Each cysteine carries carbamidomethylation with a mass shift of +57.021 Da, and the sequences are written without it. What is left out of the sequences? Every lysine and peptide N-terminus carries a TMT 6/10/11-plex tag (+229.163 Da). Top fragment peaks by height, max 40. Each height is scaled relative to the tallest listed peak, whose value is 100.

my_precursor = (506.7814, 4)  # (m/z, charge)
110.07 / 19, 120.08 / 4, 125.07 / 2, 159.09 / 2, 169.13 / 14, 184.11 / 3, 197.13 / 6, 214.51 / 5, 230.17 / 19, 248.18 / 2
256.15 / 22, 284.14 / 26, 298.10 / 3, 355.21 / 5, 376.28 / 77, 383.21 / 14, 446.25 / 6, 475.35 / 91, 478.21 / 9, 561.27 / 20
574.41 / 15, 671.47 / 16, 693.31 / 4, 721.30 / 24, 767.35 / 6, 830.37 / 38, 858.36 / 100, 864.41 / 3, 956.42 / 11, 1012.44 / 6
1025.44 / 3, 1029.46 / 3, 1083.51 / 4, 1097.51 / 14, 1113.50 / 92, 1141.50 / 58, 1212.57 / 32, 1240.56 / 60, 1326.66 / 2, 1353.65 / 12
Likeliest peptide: TDDCHPWVLPVVK
Probability correct: 0.99
Other candidates: none in contention
PTMs: only the fixed ones; Share of listed intensity explained: 91%; Bond coverage: 11 of 12; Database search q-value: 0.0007; Protein's organism: Homo sapiens; Precursor neutral mass: 2023.096 Da; Order not shown by the fragments: T1-D2
Annotated peaks: 376.28 [y1] | 475.35 [y2] | 574.41 [y3] | 671.47 [y4] | 446.25 [b2] | 561.27 [b3] | 721.30 [b4] | 858.36 [b5] | 478.21 [b6^2] | 1141.50 [b7] | 1240.56 [b8] | 1353.65 [b9] | 693.31 [a4] | 830.37 [a5] | 1113.50 [a7] | 1212.57 [a8] | 169.13 [internal-PV-CO] | 197.13 [internal-PV] | 256.15 [internal-PW-CO] | 284.14 [internal-PW] | 298.10 [internal-CH] | 383.21 [internal-PWV] | 110.07 [imm(H)] | 159.09 [imm(W)] | 230.17 [whole tag]

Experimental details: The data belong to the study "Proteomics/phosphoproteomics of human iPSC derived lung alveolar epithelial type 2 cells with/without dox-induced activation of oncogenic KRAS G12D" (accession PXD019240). Sample origin: Homo sapiens. The sample: strain: iPSC line with NKX2-1 GFP and SFTPC tdTomato reporters; material: iPSC-derived alveolar epithelial type 2 cells; genotype: doxycycline-inducible KRAS G12D in AAVS1; extract: whole proteome; tmt mix: doxycycline vs vehicle. Protein cleavage by trypsin. These spectra were measured on Q Exactive HF-X. Peaks come from MaxQuant's processed lists, in which most multiply charged fragments are given as 1+.